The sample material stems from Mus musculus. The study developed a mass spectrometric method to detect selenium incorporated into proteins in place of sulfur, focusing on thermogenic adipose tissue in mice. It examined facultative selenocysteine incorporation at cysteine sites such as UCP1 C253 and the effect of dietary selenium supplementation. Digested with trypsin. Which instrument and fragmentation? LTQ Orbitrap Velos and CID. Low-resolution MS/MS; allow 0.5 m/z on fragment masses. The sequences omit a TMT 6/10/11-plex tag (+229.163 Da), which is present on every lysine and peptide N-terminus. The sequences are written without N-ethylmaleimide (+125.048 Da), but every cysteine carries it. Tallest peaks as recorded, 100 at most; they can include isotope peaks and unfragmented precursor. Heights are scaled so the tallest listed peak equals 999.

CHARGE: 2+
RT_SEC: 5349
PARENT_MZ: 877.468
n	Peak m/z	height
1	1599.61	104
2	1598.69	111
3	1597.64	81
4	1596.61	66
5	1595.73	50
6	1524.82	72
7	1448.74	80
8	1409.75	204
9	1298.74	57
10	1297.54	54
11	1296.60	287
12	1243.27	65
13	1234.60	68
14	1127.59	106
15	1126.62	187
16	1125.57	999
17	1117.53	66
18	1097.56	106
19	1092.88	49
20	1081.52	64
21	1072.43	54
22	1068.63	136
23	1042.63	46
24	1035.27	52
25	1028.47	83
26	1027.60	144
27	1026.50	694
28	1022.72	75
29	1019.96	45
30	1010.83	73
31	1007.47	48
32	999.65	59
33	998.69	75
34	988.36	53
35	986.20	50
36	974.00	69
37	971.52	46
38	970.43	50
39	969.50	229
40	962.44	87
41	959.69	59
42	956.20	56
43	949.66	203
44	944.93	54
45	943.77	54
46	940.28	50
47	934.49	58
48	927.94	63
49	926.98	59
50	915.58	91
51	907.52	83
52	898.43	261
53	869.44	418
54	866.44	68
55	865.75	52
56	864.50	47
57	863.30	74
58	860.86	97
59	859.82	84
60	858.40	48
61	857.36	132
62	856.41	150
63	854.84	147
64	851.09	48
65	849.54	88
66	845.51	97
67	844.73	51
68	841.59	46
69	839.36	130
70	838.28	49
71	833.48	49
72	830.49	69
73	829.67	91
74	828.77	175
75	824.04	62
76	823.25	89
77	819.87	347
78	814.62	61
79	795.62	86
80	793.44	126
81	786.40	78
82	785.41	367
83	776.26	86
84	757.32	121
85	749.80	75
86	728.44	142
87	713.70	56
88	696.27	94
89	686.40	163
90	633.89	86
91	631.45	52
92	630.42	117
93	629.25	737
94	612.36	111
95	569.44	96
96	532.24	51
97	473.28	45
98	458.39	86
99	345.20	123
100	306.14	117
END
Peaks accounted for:
- 306.14: y2 +MR
- 532.24: y4 +PE
- 629.25: y5 +P
- 728.44: y6 +V
- 856.41: y7 +Q
- 969.50: y8 +I
- 1068.63: y9 +V
- 1296.60: y10 +C
- 1409.75: y11 +I
- 345.20: b1 +D
- 458.39: b2 +I
- 686.40: b3 +C
- 785.41: b4 +V
- 898.43: b5 +I
- 1026.50: b6 +Q
- 1125.57: b7 +V
- 1448.74: b10 +PPE
- 612.36: y5-NH3
- 839.36: y7-NH3
- 757.32: a4
- 1097.56: a7
- 869.44: prec-NH3(2+)
- 630.42: y5 isotope
- 786.40: b4 isotope
- 970.43: y8 isotope
- 1027.60: b6 isotope
- 1126.62: b7 isotope
- 1297.54: y10 isotope
Top hit: DICVIQVPPEMR (prob. 0.99)
Modified residues: only the fixed ones
Calculated mass: 1752.9106 Da
From protein: Mitochondrial assembly of ribosomal large subunit protein 1 (Malsu1, Q9CWV0)
Protein positions: 102-113
Species: Mus musculus
Order taken from the database: P9-E10, M11-R12